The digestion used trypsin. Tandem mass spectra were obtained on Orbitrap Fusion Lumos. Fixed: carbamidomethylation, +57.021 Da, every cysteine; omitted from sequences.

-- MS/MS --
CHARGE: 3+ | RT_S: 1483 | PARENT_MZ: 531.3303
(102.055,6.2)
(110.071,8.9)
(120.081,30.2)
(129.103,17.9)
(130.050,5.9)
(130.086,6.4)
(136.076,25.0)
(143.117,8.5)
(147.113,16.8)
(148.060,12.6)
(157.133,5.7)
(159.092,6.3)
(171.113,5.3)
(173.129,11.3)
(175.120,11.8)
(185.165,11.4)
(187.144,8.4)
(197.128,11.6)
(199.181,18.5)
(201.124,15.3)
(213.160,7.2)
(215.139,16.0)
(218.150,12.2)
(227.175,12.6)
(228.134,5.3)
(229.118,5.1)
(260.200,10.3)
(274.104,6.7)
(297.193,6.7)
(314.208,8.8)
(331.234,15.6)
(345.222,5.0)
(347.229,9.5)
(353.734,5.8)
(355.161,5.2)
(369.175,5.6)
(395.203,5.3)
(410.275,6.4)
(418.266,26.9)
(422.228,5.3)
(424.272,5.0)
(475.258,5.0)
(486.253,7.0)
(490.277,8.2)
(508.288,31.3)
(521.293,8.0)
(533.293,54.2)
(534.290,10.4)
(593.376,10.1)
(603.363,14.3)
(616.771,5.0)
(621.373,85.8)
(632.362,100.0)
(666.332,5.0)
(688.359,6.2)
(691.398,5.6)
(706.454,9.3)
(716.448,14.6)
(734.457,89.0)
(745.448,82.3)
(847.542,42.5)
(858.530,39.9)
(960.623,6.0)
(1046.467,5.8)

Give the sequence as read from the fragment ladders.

Precursor at m/z 531.3303 and 3+, hence neutral mass 1590.969 Da.

The y-ion series, read from the C-terminus, with a start of 19.018 (water plus a proton):
y1 147.113: +128.095 = K
y2 260.200: +113.087 = L/I
y3 347.229: +87.029 = S
y4 418.266: +71.037 = A
y5 533.293: +115.027 = D
y6 632.362: +99.069 = V
y7 745.448: +113.086 = L/I
y8 858.530: +113.082 = L/I
MH+ minus the last y ion: 733.45 = a stretch of undetermined residues

b series, N-terminal residue first, counted from a proton (1.007):
b2 171.113: +170.106 = possibly A + V, or G + L/I (order not shown)
b4 395.203: +224.090 = possibly H + S (order not shown)
b5 508.288: +113.085 = L/I
b6 621.373: +113.085 = L/I
b7 734.457: +113.084 = L/I
b8 847.542: +113.085 = L/I
b9 960.623: +113.081 = L/I

So far the sequence reads {170.106}{224.090}LLLLLVDASLK, with masses in place of the unread parts. L is written for L/I.

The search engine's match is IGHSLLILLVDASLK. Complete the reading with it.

IG accounts for the 170.106 gap (calc. 170.106).
HS accounts for the 224.090 gap (calc. 224.091).
Peptide mass: 1590.971 Da (calculated).

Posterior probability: 99%
Identified fragments:
  632.36 y6
  734.46 b7
  621.37 b6
  745.45 y7
  533.29 y5
  847.54 b8
  858.53 y8
  508.29 b5
  418.27 y4
  199.18 internal LL-CO
  129.10 y1-H2O
  147.11 y1
  201.12 y4-NH3^2+
  716.45 b7-H2O
  603.36 b6-H2O
  227.18 internal LL
  185.17 internal LV-CO
  260.20 y2
  593.38 a6
  347.23 y3
  110.07 imm. H
  314.21 internal SLL
  143.12 a2
  490.28 b5-H2O
  213.16 internal LV
  274.10 internal DAS
  130.09 y1-NH3
  960.62 b9
  171.11 b2
  395.20 b4
  424.27 b8^2+